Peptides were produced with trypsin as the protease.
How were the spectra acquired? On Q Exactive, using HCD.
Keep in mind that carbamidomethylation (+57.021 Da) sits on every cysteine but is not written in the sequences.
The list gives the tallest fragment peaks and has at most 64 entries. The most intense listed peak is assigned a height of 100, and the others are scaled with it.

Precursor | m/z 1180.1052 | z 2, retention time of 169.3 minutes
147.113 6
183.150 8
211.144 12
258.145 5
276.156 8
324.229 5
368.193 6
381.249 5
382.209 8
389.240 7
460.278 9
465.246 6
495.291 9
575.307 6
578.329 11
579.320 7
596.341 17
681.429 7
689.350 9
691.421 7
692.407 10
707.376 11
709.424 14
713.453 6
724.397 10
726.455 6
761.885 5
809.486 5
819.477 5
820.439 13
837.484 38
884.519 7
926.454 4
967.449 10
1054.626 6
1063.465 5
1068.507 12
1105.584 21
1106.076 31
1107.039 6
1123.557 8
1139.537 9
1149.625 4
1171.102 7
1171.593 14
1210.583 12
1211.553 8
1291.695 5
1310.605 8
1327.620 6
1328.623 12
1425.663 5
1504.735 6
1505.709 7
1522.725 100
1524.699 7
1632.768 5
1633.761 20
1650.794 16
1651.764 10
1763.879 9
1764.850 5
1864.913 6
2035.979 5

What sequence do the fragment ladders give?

The precursor at m/z 1180.1052, charge 2+, has a neutral mass of 2358.196 Da.

Reading from the C-terminal end, the y series starts at water plus a proton (19.018):
y1 147.113: +128.095 = K
y2 276.156: +129.043 = E
y3 389.240: +113.084 = L/I
y4 460.278: +71.038 = A
y5 575.307: +115.029 = D
y6 689.350: +114.043 = N
y8 967.449: +278.099 = a gap that could be D + Y, or F + M
y9 1068.507: +101.058 = T
y10 1139.537: +71.030 = A
y11 1210.583: +71.046 = A
y13 1425.663: +215.080 = a gap that could be N + T, or Q + S
y14 1522.725: +97.062 = P
y15 1650.794: +128.069 = Q
y16 1763.879: +113.085 = L/I
y17 1864.913: +101.034 = T
y19 2035.979: +171.066 = a gap that could be G + N
Between the last y ion and the whole peptide (MH+): 323.22 = an open gap

Take a proton (1.007) as the start and read the b series from the N-terminus:
b2 211.144: +210.137 = a gap that could be L/I + P
b3 324.229: +113.085 = L/I
b4 381.249: +57.020 = G
b5 495.291: +114.042 = N
b6 596.341: +101.050 = T
b7 709.424: +113.083 = L/I
b8 837.484: +128.060 = Q
b(n) 1149.625: +312.141 = an open gap
b(n) 1291.695: +142.070 = perhaps A + A

From these steps alone: [gap 210.137]LGNTLQP[gap 215.080]AAT[gap 278.099]NDALEK. I and L are not distinguished.

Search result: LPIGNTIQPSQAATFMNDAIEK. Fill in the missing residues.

210.137 Da is LP, whose residues add up to 210.137.
215.080 Da is SQ, whose residues add up to 215.091.
278.099 Da is FM, whose residues add up to 278.109.
Its calculated mass is 2358.189 Da, and the precursor gives 2358.196.

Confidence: 0.99
Ions assigned: 147.113 y(1)+, 183.150 a(2)+, 211.144 b(2)+, 258.145 y(2)-H2O+, 276.156 y(2)+, 324.229 b(3)+, 381.249 b(4)+, 382.209 internal PIGN, 389.240 y(3)+, 460.278 y(4)+, 495.291 b(5)+, 575.307 y(5)+, 578.329 b(6)-H2O+, 579.320 b(6)-NH3+, 596.341 b(6)+, 681.429 a(7)+, 689.350 y(6)+, 691.421 b(7)-H2O+, 692.407 b(7)-NH3+, 709.424 b(7)+, 809.486 a(8)+, 819.477 b(8)-H2O+, 837.484 b(8)+, 967.449 y(8)+, 1068.507 y(9)+, 1123.557 y(21)++, 1139.537 y(10)+, 1149.625 b(11)+, 1171.102 parent-H2O++, 1171.593 parent-NH3++, 1210.583 y(11)+, 1291.695 b(13)+, 1425.663 y(13)+, 1504.735 y(14)-H2O+, 1505.709 y(14)-NH3+, 1522.725 y(14)+, 1632.768 y(15)-H2O+, 1633.761 y(15)-NH3+, 1650.794 y(15)+, 1763.879 y(16)+, 1864.913 y(17)+, 2035.979 y(19)+